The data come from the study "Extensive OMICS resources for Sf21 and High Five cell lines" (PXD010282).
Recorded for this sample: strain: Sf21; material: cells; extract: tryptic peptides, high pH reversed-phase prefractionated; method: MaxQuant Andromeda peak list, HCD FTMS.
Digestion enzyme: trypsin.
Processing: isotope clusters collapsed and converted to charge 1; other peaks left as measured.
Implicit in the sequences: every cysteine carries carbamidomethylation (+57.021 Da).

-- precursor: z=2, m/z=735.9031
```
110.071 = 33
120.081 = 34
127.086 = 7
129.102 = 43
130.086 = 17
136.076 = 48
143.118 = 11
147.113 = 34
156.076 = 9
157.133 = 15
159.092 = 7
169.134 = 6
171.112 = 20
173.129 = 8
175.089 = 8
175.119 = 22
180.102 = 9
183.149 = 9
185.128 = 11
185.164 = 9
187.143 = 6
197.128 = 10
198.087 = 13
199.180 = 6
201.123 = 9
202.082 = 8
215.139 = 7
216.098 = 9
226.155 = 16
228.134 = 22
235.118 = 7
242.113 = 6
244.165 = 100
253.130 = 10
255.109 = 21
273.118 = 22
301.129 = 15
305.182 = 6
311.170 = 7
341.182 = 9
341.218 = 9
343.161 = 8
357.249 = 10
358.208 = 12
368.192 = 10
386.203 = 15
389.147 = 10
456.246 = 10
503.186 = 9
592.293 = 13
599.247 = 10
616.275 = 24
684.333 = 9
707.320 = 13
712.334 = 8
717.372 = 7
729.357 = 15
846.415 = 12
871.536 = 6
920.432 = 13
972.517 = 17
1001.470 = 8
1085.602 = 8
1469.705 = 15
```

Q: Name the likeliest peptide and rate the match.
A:
  IGGSALCDLNLIPK, 0.99

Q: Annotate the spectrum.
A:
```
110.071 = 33 ?
120.081 = 34 ?
127.086 = 7 ?
129.102 = 43 y1-H2O
130.086 = 17 y1-NH3
136.076 = 48 ?
143.118 = 11 a2
147.113 = 34 y1
156.076 = 9 ?
157.133 = 15 ?
159.092 = 7 ?
169.134 = 6 ?
171.112 = 20 b2
173.129 = 8 ?
175.089 = 8 ?
175.119 = 22 ?
180.102 = 9 ?
183.149 = 9 ?
185.128 = 11 ?
185.164 = 9 ?
187.143 = 6 ?
197.128 = 10 ?
198.087 = 13 internal GSA-H2O
199.180 = 6 ?
201.123 = 9 ?
202.082 = 8 internal GGS
215.139 = 7 ?
216.098 = 9 internal GSA
226.155 = 16 y2-H2O
228.134 = 22 b3
235.118 = 7 ?
242.113 = 6 ?
244.165 = 100 y2
253.130 = 10 ?
255.109 = 21 ?
273.118 = 22 internal GGSA
301.129 = 15 ?
305.182 = 6 ?
311.170 = 7 ?
341.182 = 9 ?
341.218 = 9 internal LNL
343.161 = 8 internal DLN
357.249 = 10 y3
358.208 = 12 a5
368.192 = 10 b5-H2O
386.203 = 15 b5
389.147 = 10 internal LCD
456.246 = 10 internal DLNL
503.186 = 9 ?
592.293 = 13 ?
599.247 = 10 ?
616.275 = 24 ?
684.333 = 9 ?
707.320 = 13 ?
712.334 = 8 ?
717.372 = 7 ?
729.357 = 15 ?
846.415 = 12 ?
871.536 = 6 ?
920.432 = 13 ?
972.517 = 17 y8
1001.470 = 8 b10
1085.602 = 8 y9
1469.705 = 15 ?
```

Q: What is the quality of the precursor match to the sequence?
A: m/z calculated: 735.9029. Resulting error: +0.3 ppm.

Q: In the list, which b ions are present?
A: b2, b3, b5 and b10.